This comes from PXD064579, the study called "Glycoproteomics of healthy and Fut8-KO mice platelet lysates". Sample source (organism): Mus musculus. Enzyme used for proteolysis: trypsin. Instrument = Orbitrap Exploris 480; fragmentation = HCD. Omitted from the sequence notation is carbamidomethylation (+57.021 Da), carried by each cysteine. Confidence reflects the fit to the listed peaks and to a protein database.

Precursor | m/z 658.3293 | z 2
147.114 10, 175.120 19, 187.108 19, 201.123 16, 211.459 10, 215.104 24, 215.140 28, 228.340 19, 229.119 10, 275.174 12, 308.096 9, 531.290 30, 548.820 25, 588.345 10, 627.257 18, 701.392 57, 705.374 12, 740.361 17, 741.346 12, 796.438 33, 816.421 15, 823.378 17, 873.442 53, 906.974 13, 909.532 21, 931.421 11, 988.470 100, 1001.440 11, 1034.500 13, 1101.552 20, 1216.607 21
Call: VDIDGDGILNER (0.99)
Chemical formula: C54H90N16O22 | Precursor error: +1.9 ppm | Source protein: Thrombospondin-1 (Thbs1, P35441) | Taxon: Mus musculus | Specificity: one end was not made by the enzyme | Residues whose order the peaks leave open: V1-D2, G7-I8, L9-E11
Peak labels: y1 at 175.12, a2 at 187.11, internal DI-CO at 201.12, b2 at 215.10, internal DI at 229.12, y4 at 531.29, y6 at 701.39, y7 at 816.42, y8 at 873.44, y9 at 988.47, y10 at 1101.55